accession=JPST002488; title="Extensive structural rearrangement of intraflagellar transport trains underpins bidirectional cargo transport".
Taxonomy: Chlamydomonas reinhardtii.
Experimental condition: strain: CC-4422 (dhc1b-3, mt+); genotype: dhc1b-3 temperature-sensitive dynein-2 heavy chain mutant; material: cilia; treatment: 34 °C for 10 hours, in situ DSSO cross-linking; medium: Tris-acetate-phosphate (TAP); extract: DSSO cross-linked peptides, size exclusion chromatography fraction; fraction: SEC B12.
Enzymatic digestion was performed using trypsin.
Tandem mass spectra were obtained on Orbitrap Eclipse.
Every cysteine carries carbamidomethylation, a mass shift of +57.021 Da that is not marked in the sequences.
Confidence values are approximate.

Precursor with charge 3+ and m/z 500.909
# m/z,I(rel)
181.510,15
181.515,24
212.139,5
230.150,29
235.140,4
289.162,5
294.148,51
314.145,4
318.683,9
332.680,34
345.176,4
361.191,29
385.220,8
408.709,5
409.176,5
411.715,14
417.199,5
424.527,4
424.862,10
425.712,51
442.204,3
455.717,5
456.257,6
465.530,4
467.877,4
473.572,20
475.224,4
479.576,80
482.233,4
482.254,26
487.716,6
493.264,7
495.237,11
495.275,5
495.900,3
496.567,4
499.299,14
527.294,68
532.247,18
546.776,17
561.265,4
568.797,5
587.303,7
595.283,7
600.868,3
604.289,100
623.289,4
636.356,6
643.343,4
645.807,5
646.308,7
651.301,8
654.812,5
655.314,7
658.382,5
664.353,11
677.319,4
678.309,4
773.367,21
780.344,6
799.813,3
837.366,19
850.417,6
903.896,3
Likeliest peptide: RVEAAHGELEDM[+15.9949]K, 99%
Calculated monoisotopic mass: 1499.7038 Da | Cleavages seen: 9 of 12 | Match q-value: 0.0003 | Protein: Coiled-coil flagellar protein (MBO2, Q8S4W6) | Position in protein: 165-177 | Protein's organism: Chlamydomonas reinhardtii | Neutral mass: 1499.705 Da
Matched peaks:
294.15,y2
409.18,y3
651.30,y5
780.34,y6
837.37,y7
487.72,y8 2+
385.22,b3
456.26,b4
527.29,b5
664.35,b6
332.68,b6 2+
361.19,b7 2+
850.42,b8
425.71,b8 2+
482.25,b9 2+
546.78,b10 2+
604.29,b11 2+
230.15,y2-CH4SO
345.18,y3-CH4SO
587.30,y5-CH4SO
773.37,y7-CH4SO
455.72,y8-CH4SO 2+
417.20,b8-NH3 2+
595.28,b11-H2O 2+
499.30,a5
636.36,a6
479.58,parent-CH4SO 3+
495.24,parent-NH3 3+